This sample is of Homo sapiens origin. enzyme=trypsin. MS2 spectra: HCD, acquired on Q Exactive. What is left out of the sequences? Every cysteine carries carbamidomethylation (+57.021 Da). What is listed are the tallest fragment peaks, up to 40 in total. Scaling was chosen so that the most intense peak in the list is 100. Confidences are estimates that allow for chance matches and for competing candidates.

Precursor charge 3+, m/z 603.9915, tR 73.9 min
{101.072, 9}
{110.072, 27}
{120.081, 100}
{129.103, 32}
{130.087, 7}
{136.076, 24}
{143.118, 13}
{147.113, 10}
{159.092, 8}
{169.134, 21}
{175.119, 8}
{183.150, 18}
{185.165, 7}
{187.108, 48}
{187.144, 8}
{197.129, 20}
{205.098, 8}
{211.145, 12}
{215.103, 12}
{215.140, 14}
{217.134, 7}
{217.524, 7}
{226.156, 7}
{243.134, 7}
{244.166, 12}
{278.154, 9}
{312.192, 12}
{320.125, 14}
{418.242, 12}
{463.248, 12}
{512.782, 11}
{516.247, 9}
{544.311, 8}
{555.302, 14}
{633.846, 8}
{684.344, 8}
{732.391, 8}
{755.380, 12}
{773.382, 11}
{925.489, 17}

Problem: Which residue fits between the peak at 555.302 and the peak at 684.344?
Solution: Gap: 129.042 | Match: glutamate (E) | Residue mass: 129.043

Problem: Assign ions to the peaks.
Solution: y1 +R (175.119) | y4 +AAT (418.242) | y5 +H (555.302) | y5(2+) (278.154) | y6 +E (684.344) | y7 +A (755.380) | y9 +GL (925.489) | y9(2+) (463.248) | y10(2+) +V (512.782) | y12(2+) +EL (633.846) | b2 +DV (215.103) | a2 (187.108) | imm(H) (110.072)

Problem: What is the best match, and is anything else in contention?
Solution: DVSK[+114.0429]ELVGLAEHAATR (probable, 90%)